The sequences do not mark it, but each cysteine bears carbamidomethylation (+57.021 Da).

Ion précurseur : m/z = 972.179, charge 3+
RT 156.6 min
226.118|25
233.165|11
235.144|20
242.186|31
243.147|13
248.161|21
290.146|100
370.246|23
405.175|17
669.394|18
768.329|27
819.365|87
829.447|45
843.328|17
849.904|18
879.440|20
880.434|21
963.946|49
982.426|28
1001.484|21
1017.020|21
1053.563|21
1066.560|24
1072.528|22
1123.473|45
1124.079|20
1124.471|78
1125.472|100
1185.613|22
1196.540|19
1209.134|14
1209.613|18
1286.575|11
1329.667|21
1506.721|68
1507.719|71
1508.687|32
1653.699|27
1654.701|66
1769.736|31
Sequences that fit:
* LKQEGIDVGLINKPTLNVVDEEMMTK (fairly confident)
Molecular formula: C126H216N32O42S2 | Matched intensity: 21% | Backbone bonds with an ion: 7 of 25 | Residues whose order the peaks leave open: L1-K2, E4-I6, D7-K13, P14-V18, V19-D20, E21-M24, T25-K26
Assignments: [(242.186, "b2"), (248.161, "y2"), (370.246, "b3"), (669.394, "b6"), (768.329, "y6"), (982.426, "y8"), (1506.721, "y13"), (1507.719, "y13 M+1")]

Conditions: The origin of the sample is Phormidium sp. OSCR. Sample conditions: material: cell pellet; treatment: 13C-bicarbonate (2% 13C); setting: stirred photobioreactor, 16:8 h light:dark. Proteins were cut into peptides with trypsin. Spectra were acquired by HCD fragmentation; the instrument was Q Exactive.